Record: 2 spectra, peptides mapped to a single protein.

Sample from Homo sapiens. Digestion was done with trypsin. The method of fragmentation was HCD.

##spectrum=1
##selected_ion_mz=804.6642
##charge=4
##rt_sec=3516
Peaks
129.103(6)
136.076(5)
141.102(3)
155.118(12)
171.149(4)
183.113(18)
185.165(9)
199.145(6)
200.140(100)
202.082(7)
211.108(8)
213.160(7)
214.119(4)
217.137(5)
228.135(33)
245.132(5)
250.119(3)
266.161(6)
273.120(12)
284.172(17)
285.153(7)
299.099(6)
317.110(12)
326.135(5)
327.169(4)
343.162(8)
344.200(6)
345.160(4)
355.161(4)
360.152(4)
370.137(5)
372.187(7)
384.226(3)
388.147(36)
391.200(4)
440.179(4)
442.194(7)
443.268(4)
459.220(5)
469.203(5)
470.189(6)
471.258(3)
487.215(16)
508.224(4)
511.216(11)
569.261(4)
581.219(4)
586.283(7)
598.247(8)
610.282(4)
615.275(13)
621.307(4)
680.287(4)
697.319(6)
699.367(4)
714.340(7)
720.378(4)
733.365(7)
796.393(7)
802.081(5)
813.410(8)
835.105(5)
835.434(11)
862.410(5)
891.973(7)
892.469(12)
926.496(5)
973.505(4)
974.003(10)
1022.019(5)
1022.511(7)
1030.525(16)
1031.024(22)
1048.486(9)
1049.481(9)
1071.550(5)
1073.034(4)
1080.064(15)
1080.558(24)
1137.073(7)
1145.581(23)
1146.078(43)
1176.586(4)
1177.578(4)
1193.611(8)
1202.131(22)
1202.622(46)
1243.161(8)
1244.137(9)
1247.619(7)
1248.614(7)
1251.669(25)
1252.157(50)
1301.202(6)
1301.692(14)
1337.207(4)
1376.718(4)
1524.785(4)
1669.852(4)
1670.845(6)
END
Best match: NLDSNAVVIMVNYIFFKAKWETSFNHK - 99%
Fragment matches:
- a2, 200.140
- y18 2+ isotope, 1146.078
- internal DSNA, 388.147
- b2, 228.135
- y20 2+, 1251.669
- y17 2+ isotope, 1080.558
- y18 2+, 1145.581
- y16 2+ isotope, 1031.024
- y19 2+, 1202.131
- y2, 284.172
- y16 2+, 1030.525
- y17 2+, 1080.064
- b6, 615.275
- internal DSN, 317.110
- internal SNA, 273.120
- y14 2+ isotope, 892.469
- y13 2+, 835.434
- y15 2+ isotope, 974.003
- internal VI-CO, 185.165
- y8 isotope, 1049.481
- y8, 1048.486
- b2-NH3, 211.108
- b6-NH3, 598.247
- b3, 343.162
- y19-NH3 2+, 1193.611
- b8, 813.410
- y18-NH3 2+, 1137.073
- internal VI, 213.160
- y6, 733.365
- b8-NH3, 796.393
- internal SN, 202.082
- y10 isotope, 1248.614
- b7, 714.340
- y10, 1247.619
- internal SNAV, 372.187
- y14 2+, 891.973
- y2-H2O, 266.161
- internal VIM, 344.200
- y21 2+, 1301.202
- b7-NH3, 697.319
- y13 isotope, 1670.845
- y1-H2O, 129.103
- internal DSN-H2O, 299.099
- internal VV, 199.145
- y17-NH3 2+, 1071.550
- b9, 926.496
- y7, 862.410
- internal IM, 245.132
- b3-NH3, 326.135
- y16-NH3 2+, 1022.019
- internal IM-CO, 217.137
- immonium Y, 136.076
- internal NYI, 391.200
- y15 2+, 973.505
- internal MVNY, 508.224
- internal VV-CO, 171.149
- y13, 1669.852
- internal VN, 214.119
- internal MVN, 345.160
- y9, 1176.586
- internal VVIM, 443.268
- y17 3+, 720.378
- internal NAVV, 384.226

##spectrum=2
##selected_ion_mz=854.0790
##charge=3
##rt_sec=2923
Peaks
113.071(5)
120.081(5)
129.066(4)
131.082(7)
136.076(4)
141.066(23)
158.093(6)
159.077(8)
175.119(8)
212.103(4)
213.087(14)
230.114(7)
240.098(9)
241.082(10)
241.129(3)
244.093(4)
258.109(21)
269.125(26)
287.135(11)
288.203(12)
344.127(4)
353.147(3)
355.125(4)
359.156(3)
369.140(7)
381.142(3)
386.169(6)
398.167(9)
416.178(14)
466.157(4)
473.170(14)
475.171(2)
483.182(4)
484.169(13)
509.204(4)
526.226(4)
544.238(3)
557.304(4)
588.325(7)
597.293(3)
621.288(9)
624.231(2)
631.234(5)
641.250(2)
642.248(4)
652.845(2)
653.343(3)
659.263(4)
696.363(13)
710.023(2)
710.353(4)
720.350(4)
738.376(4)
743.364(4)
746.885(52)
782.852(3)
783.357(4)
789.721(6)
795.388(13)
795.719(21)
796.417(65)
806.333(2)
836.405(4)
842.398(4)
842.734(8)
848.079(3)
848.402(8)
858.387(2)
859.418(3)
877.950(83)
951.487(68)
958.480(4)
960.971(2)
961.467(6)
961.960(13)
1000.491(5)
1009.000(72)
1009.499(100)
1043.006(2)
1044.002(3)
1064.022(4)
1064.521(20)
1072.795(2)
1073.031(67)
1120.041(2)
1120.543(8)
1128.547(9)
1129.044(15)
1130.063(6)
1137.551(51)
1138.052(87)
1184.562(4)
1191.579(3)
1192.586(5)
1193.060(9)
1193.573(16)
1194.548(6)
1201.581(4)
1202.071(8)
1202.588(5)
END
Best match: GTQEQDFYVTSETVVRVPMMSR - 99%
Fragment matches:
- y17 2+ isotope, 1009.499
- y19 2+ isotope, 1138.052
- y15 2+, 877.950
- y17 2+, 1009.000
- y16 2+, 951.487
- y18 2+, 1073.031
- y14 2+, 796.417
- y13 2+, 746.885
- y19 2+, 1137.551
- b3-H2O, 269.125
- b2-H2O, 141.066
- internal QE, 258.109
- y18-NH3 2+, 1064.521
- y19-NH3 2+, 1129.044
- b4, 416.178
- b17-NH3 2+, 961.960
- y12 2+, 696.363
- b3, 287.135
- y20-NH3 2+, 1193.060
- y19-H2O 2+, 1128.547
- y5, 621.288
- b4-H2O, 398.167
- internal QE-H2O, 240.098
- b2, 159.077
- precursor-NH3 3+, 848.402
- y1, 175.119
- y10 2+, 588.325
- internal TQ, 230.114
- a2, 131.082
- b17-H2O 2+, 961.467
- internal QEQ, 386.169
- y1-NH3, 158.093
- y20-H2O 2+, 1192.586
- immonium F, 120.081
- y17-NH3 2+, 1000.491
- immonium Y, 136.076
- internal TQ-H2O, 212.103
- b6, 659.263
- b5-H2O, 526.226
- y20 2+, 1201.581
- y6, 720.350
- b21-H2O 2+, 1184.562
- internal QD, 244.093
- y18-H2O 2+, 1064.022
- y13-NH3 2+, 738.376
- b5, 544.238
- internal TQE, 359.156
- precursor-H2O 3+, 848.079
- y11 2+, 652.845
- b6-H2O, 641.250
- b7, 806.333

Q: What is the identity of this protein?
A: Plasma serine protease inhibitor (SERPINA5, P05154).

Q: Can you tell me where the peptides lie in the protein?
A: NLDSNAVVIMVNYIFFKAKWETSFNHK (190-216), GTQEQDFYVTSETVVRVPMMSR (217-238).

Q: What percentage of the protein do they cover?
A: The covered part amounts to 49 of 406 residues (12%).